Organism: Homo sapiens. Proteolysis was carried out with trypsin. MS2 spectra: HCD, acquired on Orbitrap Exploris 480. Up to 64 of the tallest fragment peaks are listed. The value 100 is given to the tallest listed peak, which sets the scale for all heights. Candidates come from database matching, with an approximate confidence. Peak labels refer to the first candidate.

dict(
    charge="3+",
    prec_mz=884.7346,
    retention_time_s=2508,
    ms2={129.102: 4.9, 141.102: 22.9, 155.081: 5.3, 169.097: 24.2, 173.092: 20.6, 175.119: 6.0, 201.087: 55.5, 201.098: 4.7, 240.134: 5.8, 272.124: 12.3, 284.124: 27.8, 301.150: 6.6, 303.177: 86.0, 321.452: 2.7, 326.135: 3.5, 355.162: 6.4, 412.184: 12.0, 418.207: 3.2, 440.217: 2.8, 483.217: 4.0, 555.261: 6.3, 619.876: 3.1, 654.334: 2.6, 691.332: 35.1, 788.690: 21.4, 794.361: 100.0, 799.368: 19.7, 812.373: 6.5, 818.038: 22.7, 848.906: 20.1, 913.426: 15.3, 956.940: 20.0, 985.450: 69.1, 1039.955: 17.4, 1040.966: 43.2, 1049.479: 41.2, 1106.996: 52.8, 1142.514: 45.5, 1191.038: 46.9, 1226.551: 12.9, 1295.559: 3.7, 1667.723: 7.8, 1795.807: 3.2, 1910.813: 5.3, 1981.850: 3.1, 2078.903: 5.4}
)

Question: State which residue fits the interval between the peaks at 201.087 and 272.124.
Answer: The match is alanine (A): gap 71.037, residue mass 71.037.

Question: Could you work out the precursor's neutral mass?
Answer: A neutral mass of 2651.182 Da follows from (m/z − 1.00728) × 3.

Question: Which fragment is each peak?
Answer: internal-AP-CO at 141.102; internal-AP at 169.097; a2+ at 173.092; y1+ at 175.119; b2+ at 201.087; internal-APA at 240.134; b3+ at 272.124; internal-PAD at 284.124; y2+ at 303.177; internal-APAD at 355.162; internal-PADQ at 412.184; y3+ at 418.207; b5+ at 440.217; y4+ at 555.261; y5+ at 654.334; y11++ at 691.332; y21+++ at 794.361; y13++ at 799.368; y22+++ at 818.038; y14++ at 848.906; y15++ at 913.426; y16++ at 956.940; y17++ at 985.450; b20-NH3++ at 1040.966; b20++ at 1049.479; y19++ at 1106.996; y20++ at 1142.514; y21++ at 1191.038; y22++ at 1226.551; b18-NH3+ at 1910.813; b19-NH3+ at 1981.850

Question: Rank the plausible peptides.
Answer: AEAPADQGSEVTDNQREEAVHDQR
Confidence: 99%